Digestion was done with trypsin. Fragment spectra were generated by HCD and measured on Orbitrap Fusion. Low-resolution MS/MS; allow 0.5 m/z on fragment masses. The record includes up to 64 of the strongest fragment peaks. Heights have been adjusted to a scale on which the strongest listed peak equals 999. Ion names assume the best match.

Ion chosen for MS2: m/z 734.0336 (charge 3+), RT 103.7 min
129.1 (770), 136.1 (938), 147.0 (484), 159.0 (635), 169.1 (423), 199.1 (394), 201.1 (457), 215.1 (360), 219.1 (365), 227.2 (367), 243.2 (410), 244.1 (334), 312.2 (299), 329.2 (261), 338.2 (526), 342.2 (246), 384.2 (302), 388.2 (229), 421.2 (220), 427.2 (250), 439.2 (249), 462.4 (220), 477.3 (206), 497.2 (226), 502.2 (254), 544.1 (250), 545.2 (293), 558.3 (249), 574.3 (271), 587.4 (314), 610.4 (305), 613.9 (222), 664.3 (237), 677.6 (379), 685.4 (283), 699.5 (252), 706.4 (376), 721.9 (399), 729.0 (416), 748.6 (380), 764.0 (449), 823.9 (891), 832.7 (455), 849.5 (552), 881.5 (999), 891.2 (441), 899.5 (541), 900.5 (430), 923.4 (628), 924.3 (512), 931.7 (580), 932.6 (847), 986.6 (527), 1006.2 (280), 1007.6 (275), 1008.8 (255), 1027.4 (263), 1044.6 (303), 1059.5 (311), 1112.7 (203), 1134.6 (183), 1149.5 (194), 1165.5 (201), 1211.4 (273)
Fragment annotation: {"129.1": "y(1)-H2O", "147.0": "y(1)", "338.2": "b(3)", "421.2": "b(4)-H2O", "439.2": "b(4)", "587.4": "y(10)^2+", "685.4": "b(18)^3+", "748.6": "b(13)^2+", "823.9": "y(14)^2+", "881.5": "y(15)^2+", "923.4": "y(8)", "1027.4": "b(9) or b(18)^2+"}
Top hit: [-17.0265]-QLLTDNMDILHAM[+15.9949]KDALMK [low, 45%] or [-17.0265]-QLLTDNMDILHAMKDALM[+15.9949]K [low, 45%]
Localization is not certain.
Neutral mass: 2199.079 Da